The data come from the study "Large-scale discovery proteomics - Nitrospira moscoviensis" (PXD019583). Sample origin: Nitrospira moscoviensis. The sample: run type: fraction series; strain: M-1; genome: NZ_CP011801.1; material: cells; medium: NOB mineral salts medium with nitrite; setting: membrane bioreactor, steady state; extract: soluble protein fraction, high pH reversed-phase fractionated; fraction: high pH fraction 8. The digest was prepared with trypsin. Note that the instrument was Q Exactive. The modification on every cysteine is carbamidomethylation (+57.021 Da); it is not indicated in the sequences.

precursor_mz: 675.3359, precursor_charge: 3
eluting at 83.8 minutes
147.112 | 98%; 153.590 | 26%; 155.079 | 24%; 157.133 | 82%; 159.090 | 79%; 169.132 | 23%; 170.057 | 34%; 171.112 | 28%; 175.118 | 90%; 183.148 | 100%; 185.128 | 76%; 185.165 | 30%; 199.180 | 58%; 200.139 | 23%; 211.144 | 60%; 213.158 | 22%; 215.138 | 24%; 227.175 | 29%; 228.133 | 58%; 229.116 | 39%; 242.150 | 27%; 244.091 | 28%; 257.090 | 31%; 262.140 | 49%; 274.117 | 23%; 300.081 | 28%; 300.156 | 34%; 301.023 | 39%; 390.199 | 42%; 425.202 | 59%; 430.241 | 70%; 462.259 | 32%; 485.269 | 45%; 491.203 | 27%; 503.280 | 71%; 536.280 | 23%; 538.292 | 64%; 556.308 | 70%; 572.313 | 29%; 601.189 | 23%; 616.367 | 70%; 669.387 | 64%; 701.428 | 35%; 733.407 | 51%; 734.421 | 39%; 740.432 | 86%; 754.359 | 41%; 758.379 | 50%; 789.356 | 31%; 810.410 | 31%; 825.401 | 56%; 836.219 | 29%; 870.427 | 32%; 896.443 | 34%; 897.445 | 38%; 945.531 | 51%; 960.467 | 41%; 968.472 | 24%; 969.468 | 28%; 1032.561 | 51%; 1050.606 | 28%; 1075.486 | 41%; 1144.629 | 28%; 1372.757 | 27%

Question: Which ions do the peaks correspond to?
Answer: 147.112 = y_1; 262.140 = y_2; 425.202 = y_3; 538.292 = y_4; 754.359 = y_6; 825.401 = y_7; 896.443 = y_8; 485.269 = b_5; 556.308 = b_6; 669.387 = b_7; 740.432 = b_8; 968.472 = y_18-NH3^2; 300.156 = int. DIA; 897.445 = y_8 iso1

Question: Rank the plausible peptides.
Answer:
  AGKDIALALDCAASELYDK 0.99